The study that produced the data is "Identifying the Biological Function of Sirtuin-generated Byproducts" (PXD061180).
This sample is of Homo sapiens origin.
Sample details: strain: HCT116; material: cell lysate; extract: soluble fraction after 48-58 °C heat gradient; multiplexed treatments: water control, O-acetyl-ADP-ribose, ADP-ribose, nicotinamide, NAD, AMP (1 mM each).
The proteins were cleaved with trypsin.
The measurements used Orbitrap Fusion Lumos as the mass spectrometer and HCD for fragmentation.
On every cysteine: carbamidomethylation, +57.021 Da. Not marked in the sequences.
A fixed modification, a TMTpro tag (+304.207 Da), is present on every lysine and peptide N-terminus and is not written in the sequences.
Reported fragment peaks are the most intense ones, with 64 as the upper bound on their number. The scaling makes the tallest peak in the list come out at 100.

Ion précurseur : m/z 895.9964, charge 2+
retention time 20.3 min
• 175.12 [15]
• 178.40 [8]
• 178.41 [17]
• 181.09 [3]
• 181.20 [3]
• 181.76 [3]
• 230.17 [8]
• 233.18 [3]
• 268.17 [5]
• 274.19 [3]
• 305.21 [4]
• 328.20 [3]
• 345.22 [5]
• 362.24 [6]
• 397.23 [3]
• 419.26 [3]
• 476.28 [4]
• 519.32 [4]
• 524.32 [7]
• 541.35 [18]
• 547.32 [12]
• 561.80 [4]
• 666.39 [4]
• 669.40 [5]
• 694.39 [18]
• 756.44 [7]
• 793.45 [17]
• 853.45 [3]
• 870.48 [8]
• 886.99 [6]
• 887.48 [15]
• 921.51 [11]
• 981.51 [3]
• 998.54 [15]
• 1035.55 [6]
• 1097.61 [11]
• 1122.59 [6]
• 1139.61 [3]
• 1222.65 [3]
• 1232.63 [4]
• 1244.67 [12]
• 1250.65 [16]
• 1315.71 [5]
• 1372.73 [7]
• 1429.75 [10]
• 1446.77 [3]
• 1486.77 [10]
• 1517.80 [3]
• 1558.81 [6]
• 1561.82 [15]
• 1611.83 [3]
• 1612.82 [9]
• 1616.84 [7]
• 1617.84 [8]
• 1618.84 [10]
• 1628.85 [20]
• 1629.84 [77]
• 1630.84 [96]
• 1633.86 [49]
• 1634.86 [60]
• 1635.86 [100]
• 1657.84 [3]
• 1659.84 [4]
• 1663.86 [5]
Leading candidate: GGGAFVQNSQPVAVR, confident
Modifications: only the fixed ones; Calculated mass: 1789.9760 Da; Error: +1.3 ppm; Matched intensity: 35%; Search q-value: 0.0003; From protein: Kinesin-1 heavy chain (KIF5B, P33176); Organism: Homo sapiens; Observed mass: 1789.978 Da; Order not fixed by the main ion series: P11-V12
Interpreted peaks: 175.12 (y1), 268.17 (int PVA), 274.19 (y2), 305.21 (cleaved tag), 328.20 (y3-NH3), 345.22 (y3), 362.24 (b1), 419.26 (b2), 476.28 (b3), 519.32 (a4), 524.32 (y5-NH3), 541.35 (y5), 547.32 (b4), 666.39 (a5), 669.40 (y6), 694.39 (b5), 756.44 (y7), 793.45 (b6), 853.45 (y8-NH3), 870.48 (y8), 886.99 (parent-H2O(2+)), 887.48 (parent-NH3(2+)), 921.51 (b7), 981.51 (y9-NH3), 998.54 (y9), 1035.55 (b8), 1097.61 (y10), 1122.59 (b9), 1222.65 (a10), 1232.63 (b10-H2O), 1244.67 (y11), 1250.65 (b10), 1315.71 (y12), 1372.73 (y13), 1429.75 (y14), 1446.77 (b12), 1517.80 (b13)